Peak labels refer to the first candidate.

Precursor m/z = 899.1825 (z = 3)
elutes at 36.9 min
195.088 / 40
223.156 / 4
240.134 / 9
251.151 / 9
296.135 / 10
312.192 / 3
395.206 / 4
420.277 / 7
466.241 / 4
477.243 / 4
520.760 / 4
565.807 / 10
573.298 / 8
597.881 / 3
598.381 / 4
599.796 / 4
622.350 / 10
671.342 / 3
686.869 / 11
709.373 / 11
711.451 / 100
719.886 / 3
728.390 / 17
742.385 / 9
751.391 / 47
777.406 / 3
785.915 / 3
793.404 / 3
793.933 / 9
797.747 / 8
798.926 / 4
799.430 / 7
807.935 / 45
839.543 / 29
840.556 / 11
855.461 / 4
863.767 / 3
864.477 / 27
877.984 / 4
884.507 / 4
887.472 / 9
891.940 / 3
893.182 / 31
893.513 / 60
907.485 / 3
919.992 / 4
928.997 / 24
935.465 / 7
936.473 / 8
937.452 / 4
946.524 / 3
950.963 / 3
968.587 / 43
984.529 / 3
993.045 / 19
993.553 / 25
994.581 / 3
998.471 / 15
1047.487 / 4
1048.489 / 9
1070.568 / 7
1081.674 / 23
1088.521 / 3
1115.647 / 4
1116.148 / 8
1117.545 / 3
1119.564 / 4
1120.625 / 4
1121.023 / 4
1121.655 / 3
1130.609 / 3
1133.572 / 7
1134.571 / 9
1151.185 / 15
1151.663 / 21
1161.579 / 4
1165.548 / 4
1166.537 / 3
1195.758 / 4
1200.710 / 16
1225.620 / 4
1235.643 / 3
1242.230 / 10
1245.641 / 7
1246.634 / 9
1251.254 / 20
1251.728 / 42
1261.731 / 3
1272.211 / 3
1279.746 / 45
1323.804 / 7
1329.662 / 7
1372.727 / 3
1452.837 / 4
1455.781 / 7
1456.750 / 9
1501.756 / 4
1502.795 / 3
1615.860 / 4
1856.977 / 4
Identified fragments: [(195.088, "b2"), (296.135, "b3"), (395.206, "b4"), (420.277, "y8 2+"), (466.241, "b5"), (565.807, "b11 2+"), (597.881, "y11 2+"), (598.381, "y11 2+ 13C"), (622.350, "b12 2+"), (686.869, "b13 2+"), (709.373, "b7"), (711.451, "y7"), (742.385, "b14-H2O 2+"), (751.391, "b14 2+"), (798.926, "b15-H2O 2+"), (799.430, "b15-H2O 2+ 13C"), (807.935, "b15 2+"), (839.543, "y8"), (855.461, "b16-H2O 2+"), (864.477, "b16 2+"), (893.182, "precursor-H2O 3+"), (893.513, "precursor-NH3 3+"), (919.992, "b17-H2O 2+"), (928.997, "b17 2+"), (968.587, "y9"), (984.529, "b10-H2O"), (993.045, "b18 2+"), (993.553, "b18 2+ 13C"), (1081.674, "y10"), (1115.647, "y20 2+"), (1116.148, "y20 2+ 13C"), (1130.609, "b11"), (1200.710, "y22 2+"), (1242.230, "y23-H2O 2+"), (1279.746, "y24 2+"), (1323.804, "y12"), (1372.727, "b13"), (1452.837, "y13"), (1856.977, "b17")]
Peptide candidates:
1) HGTVASRPPVQIEELIEKPGGIIVR (very strong, 99%)
PTMs: none; Error: +2.8 ppm; Intensity explained: 64%; Bond coverage: 14 of 24; Observed mass: 2694.526 Da

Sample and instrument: The biological source of the sample is Homo sapiens. Conditions of this sample: run type: fraction series; strain: Hep3B; material: cells; health: hepatocellular carcinoma; method: Q Exactive, data-dependent LC-MS/MS; fraction: fraction 12. The experiment used HCD for fragmentation.